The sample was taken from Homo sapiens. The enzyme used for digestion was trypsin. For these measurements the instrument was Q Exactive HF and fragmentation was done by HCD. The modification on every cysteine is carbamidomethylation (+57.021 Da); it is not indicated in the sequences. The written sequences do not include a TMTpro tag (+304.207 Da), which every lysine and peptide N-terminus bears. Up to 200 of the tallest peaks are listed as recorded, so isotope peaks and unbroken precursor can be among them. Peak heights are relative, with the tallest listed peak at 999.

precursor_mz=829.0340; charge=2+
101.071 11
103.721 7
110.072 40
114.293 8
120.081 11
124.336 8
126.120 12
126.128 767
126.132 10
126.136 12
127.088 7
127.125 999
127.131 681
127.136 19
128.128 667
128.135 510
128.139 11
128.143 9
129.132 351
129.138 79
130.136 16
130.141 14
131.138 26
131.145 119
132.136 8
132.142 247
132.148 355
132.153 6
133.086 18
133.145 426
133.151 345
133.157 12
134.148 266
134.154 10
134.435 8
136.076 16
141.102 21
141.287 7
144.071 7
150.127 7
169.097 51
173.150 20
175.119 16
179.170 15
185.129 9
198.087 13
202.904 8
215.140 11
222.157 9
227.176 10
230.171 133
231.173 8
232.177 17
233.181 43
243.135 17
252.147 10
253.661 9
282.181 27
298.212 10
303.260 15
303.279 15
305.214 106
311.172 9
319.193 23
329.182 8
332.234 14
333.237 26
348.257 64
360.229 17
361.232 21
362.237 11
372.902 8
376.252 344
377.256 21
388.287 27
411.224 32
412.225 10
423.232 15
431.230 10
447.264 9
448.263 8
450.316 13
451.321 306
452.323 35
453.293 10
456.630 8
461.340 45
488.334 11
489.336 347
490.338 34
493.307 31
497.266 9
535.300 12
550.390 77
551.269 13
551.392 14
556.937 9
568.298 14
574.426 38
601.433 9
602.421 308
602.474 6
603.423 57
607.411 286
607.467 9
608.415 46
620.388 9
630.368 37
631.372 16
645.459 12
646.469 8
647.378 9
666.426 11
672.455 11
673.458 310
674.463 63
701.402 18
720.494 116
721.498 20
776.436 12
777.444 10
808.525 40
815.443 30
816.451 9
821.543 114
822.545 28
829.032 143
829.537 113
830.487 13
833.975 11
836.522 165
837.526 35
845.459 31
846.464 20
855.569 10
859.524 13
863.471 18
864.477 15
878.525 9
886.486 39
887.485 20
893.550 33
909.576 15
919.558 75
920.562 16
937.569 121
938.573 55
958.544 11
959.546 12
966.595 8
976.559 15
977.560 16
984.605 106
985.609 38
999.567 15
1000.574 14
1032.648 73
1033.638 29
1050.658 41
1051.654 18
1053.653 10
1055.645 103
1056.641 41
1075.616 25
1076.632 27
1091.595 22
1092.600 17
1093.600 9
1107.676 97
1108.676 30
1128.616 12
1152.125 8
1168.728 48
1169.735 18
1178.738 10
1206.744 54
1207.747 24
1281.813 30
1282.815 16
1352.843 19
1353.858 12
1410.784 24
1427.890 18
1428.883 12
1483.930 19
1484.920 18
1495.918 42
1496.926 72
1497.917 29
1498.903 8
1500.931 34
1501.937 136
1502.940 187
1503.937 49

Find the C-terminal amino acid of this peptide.
Lysine, symbol K.

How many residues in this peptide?
A total of 10 residues.

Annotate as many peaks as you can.
126.120,tag reporter
126.128,tag reporter
126.132,tag reporter
126.136,tag reporter
127.125,tag reporter
127.131,tag reporter
127.136,tag reporter
128.128,tag reporter
128.135,tag reporter
128.139,tag reporter
128.143,tag reporter
129.132,tag reporter
129.138,tag reporter
130.136,tag reporter
130.141,tag reporter
131.138,tag reporter
131.145,tag reporter
132.136,tag reporter
132.142,tag reporter
132.148,tag reporter
132.153,tag reporter
133.145,tag reporter
133.151,tag reporter
133.157,tag reporter
134.148,tag reporter
134.154,tag reporter
136.076,Y immonium
185.129,int LA
215.140,int TL
227.176,int LL
298.212,int LLA
305.214,intact tag
348.257,a1+
376.252,b1+
377.256,b1+ M+1
451.321,y1+
452.323,y1+ M+1
461.340,a2+
489.336,b2+
490.338,b2+ M+1
550.390,y2+
551.392,y2+ M+1
574.426,a3+
602.421,b3+
603.423,b3+ M+1
607.411,y3+
608.415,y3+ M+1
645.459,a4+
646.469,a4+ M+1
673.458,b4+
674.463,b4+ M+1
720.494,y4+
721.498,y4+ M+1
808.525,a5+
821.543,y5+
822.545,y5+ M+1
829.032,prec++
829.537,prec++ M+1
836.522,b5+
837.526,b5+ M+1
909.576,a6+
919.558,b6-H2O+
920.562,b6-H2O+ M+1
937.569,b6+
938.573,b6+ M+1
966.595,y6-H2O+
984.605,y6+
985.609,y6+ M+1
1032.648,b7-H2O+
1050.658,b7+
1051.654,b7+ M+1
1055.645,y7+
1056.641,y7+ M+1
1107.676,b8+
1108.676,b8+ M+1
1168.728,y8+
1169.735,y8+ M+1
1206.744,b9+
1207.747,b9+ M+1
1281.813,y9+
1282.815,y9+ M+1

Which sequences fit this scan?
ALLAYTLGVK
Certainty: confident, 99%

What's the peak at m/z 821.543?
m/z 821.543 is assigned as y5+, that is, the last 5 residues (TLGVK), charge 1+.

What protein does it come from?
Elongation factor 1-alpha 1 (EEF1A1, P68104), residues 137 to 146; the same sequence is also encoded elsewhere (other genes: 2).

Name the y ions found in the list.
y1, y2, y3, y4, y5, y6, y7, y8 and y9.